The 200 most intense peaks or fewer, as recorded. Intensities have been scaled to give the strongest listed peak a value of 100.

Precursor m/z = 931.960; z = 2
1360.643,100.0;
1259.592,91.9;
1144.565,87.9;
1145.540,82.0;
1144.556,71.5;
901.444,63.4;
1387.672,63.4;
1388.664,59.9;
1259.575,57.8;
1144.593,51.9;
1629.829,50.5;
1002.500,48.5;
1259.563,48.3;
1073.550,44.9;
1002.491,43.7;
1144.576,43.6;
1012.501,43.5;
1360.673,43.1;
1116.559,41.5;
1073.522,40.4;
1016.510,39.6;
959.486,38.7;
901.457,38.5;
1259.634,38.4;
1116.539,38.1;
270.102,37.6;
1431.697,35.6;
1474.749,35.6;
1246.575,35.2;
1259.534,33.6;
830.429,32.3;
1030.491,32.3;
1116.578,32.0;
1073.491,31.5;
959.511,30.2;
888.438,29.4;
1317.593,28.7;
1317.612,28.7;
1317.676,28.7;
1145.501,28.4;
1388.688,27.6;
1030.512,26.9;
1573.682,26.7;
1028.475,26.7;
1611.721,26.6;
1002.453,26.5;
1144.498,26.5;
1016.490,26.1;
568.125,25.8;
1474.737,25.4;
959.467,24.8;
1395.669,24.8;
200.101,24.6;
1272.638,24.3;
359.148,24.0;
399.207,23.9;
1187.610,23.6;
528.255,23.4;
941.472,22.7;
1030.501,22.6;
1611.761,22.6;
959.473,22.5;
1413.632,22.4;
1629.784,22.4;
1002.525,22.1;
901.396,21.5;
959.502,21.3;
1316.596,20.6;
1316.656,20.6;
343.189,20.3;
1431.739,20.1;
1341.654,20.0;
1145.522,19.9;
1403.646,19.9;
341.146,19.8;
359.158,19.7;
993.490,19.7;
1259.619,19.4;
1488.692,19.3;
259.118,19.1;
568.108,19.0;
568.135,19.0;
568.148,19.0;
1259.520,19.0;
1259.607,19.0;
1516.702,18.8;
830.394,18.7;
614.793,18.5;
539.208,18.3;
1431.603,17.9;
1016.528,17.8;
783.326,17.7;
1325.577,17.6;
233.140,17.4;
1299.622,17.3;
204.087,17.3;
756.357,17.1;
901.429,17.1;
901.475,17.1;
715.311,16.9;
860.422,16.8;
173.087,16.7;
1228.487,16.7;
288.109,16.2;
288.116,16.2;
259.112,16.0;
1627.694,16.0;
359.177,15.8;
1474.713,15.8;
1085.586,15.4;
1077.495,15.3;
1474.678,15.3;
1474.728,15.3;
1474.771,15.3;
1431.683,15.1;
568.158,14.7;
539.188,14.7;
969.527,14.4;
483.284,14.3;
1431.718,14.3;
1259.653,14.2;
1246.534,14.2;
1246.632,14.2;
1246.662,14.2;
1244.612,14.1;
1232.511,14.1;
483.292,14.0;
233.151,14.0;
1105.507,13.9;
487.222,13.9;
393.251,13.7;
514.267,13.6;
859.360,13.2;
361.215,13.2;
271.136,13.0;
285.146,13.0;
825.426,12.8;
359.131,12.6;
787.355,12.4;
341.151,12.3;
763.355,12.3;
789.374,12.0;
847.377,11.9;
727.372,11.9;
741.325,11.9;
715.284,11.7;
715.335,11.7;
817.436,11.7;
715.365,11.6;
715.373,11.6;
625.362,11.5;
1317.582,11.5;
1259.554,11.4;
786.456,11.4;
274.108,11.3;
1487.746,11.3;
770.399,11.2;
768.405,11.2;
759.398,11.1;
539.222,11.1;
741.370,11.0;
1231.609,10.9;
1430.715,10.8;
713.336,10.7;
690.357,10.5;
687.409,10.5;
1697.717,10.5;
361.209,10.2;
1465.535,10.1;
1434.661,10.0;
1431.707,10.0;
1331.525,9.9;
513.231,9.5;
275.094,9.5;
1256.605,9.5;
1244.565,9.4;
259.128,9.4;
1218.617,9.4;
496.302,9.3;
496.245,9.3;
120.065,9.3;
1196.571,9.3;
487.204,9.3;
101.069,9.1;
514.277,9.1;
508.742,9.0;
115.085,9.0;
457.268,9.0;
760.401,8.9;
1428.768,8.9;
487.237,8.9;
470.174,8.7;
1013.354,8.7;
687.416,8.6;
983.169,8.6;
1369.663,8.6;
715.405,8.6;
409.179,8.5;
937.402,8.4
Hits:
1. EDLRSWTAADTAAQISK (0.90)
Modified residues: none | Theoretical neutral mass: 1861.9170 Da | Matched intensity: 11% | Cleavages seen: 9 of 16 | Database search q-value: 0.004 | Protein: HLA class I histocompatibility antigen, alpha chain G (HLA-G, P17693) | Position in protein: 152-168 | Neutral mass: 1861.905 Da | Order not shown by the fragments: E1-R4, S5-T7, A13-Q14, S16-K17
Peak annotations: 101.069 Q immonium, 496.245 b4-H2O, 514.267 b4, 614.793 b11-H2O 2+, 860.422 a7, 888.438 b7, 959.467 b8, 1002.500 a9, 1012.501 b9-H2O, 1030.491 b9, 1145.522 b10, 1244.612 y12-H2O, 1246.575 b11, 1299.622 b12-H2O, 1317.612 b12, 1487.746 y14-H2O, 1488.692 a14, 1516.702 b14, 1611.761 b15-H2O, 1629.784 b15

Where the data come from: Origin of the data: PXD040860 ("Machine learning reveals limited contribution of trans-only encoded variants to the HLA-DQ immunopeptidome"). The sample derives from Homo sapiens. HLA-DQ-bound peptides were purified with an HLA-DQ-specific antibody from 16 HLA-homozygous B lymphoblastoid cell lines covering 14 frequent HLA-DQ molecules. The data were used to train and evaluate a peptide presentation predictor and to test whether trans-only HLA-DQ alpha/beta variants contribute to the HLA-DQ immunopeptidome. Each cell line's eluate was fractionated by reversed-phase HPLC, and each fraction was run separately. Sample conditions: run type: fraction series; strain: IHW09060; material: HLA-homozygous B lymphoblastoid cells; medium: RPMI with 15% fetal bovine serum and sodium pyruvate; extract: HLA-DQ-bound peptides (SPVL3 antibody affinity eluate); fraction: RP-HPLC fraction 21. The peptides were analyzed without enzymatic digestion. MS used: TripleTOF 5600.